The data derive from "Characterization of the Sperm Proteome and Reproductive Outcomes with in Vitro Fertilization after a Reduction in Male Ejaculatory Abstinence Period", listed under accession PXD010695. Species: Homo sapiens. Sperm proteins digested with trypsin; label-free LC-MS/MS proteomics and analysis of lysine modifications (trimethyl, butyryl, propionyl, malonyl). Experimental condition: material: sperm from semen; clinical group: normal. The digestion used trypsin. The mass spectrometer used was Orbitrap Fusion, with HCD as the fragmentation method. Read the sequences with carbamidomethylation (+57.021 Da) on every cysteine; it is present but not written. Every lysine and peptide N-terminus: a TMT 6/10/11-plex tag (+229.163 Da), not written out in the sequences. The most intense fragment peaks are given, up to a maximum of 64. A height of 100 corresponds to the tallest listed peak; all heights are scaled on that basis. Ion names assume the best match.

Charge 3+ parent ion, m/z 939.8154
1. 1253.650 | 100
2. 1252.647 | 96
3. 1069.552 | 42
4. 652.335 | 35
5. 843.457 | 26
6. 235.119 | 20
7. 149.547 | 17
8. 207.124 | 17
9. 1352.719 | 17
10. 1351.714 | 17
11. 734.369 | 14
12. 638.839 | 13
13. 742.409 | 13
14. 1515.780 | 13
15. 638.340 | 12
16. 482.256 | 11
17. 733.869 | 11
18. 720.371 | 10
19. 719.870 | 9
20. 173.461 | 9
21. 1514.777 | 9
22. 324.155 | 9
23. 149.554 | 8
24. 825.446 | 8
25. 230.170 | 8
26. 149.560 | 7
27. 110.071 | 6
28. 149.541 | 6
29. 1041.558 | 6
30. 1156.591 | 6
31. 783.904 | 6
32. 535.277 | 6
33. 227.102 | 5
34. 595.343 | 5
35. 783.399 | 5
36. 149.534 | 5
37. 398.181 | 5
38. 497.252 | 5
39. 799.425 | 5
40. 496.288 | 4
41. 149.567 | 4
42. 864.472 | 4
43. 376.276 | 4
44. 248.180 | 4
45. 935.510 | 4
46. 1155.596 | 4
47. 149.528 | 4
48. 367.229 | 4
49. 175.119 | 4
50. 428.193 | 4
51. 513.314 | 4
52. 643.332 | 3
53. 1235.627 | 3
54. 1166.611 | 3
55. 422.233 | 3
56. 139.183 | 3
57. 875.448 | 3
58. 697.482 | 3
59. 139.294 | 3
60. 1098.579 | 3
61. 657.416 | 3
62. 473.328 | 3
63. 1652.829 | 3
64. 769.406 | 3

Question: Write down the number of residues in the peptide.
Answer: Length: 22 residues.

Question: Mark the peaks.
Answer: 175.119: y1, 513.314: y4, 864.472: y7, 935.510: y8, 1098.579: y9, 1155.596: y10, 1252.647: y11, 1351.714: y12, 1514.777: y13, 367.229: b1, 482.256: b2, 595.343: b3, 742.409: b4, 843.457: b5, 422.233: b5(2+), 1069.552: b7, 535.277: b7(2+), 1166.611: b8, 652.335: b9(2+), 733.869: b10(2+), 783.399: b11(2+), 496.288: y4-17, 1235.627: y11-17, 825.446: b5-18, 643.332: b9-18(2+), 1041.558: a7, 207.124: int PH-28, 227.102: int PE, 235.119: int PH, 324.155: int PEP, 398.181: int PHY, 497.252: int PHYV, 110.071: immonium H, 230.170: cleaved tag, 734.369: b10(2+) iso1, 783.904: b11(2+) iso1, 1253.650: y11 iso1, 1352.719: y12 iso1, 1515.780: y13 iso1

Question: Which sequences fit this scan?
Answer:
1) HDLFTPEPHYVPGYAGFFPQLR	confident

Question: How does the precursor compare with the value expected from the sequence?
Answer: We calculate m/z 939.8165, so the error is -1.2 ppm.

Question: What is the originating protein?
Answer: Ciliary microtubule inner protein 2A (CIMIP2A, Q6J272), residues 7 to 28.